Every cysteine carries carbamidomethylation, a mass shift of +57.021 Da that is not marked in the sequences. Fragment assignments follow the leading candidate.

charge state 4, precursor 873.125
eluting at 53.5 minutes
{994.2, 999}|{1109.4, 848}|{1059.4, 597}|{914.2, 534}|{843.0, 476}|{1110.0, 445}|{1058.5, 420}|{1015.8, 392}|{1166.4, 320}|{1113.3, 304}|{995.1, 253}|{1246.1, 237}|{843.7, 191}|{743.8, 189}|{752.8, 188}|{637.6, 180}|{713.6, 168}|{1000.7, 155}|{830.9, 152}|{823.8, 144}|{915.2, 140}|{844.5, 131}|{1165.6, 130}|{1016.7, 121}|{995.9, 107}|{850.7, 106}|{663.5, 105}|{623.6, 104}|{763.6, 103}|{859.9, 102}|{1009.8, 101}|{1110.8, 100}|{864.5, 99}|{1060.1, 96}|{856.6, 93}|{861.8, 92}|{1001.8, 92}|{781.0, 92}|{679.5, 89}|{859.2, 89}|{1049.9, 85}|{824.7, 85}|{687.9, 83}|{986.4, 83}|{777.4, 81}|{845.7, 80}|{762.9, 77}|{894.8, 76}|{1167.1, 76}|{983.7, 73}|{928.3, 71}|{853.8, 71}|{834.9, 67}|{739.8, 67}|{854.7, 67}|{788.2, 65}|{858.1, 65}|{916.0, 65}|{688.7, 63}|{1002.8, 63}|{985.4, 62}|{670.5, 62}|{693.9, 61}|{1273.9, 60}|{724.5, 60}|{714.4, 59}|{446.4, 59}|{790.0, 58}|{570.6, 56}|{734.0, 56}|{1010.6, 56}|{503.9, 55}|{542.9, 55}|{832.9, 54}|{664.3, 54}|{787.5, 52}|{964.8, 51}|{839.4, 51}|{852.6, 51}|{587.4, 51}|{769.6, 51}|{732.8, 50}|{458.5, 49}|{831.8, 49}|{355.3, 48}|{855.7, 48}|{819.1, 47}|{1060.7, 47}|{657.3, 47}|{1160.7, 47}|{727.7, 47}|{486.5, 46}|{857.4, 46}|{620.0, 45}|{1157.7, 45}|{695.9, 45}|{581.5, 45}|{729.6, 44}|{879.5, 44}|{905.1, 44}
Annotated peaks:
y17++	994.2
y19++	1109.4
y16++	914.2
y14++	843.0
y18++	1058.5
y27+++	1015.8
b13++	637.6
y12++	713.6
y21+++	830.9
y20++	1165.6
b14++	687.9
Sequence: GPPGHPGEDGVCLTECAACVDATSEACKDCIR
ID confidence: highly likely, 90%
Other possibilities: none close
Mods: only the fixed ones
Calculated mass: 3488.4523 Da
Explained intensity: 34%
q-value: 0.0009
From protein: Collagen-like protein (GIV63, Q5GAF3)
Location: 331-362
Observed mass: 3488.471 Da
Residues whose order the peaks leave open: G1-H5, P6-V11, C19-V20, D21-R32

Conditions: Species: Grouper iridovirus. The sample: strain: grouper kidney (GK) cell line; material: culture supernatant (secretome); treatment: Grouper iridovirus infection; dose: MOI 0.1; time: 24 hours post infection; extract: 0.1 µm filtered, 3 kDa concentrated supernatant proteins. Proteolysis: trypsin. MS2 spectra: CID, acquired on LTQ Orbitrap Velos. Fragments were measured at unit resolution, so match them within 0.5 m/z.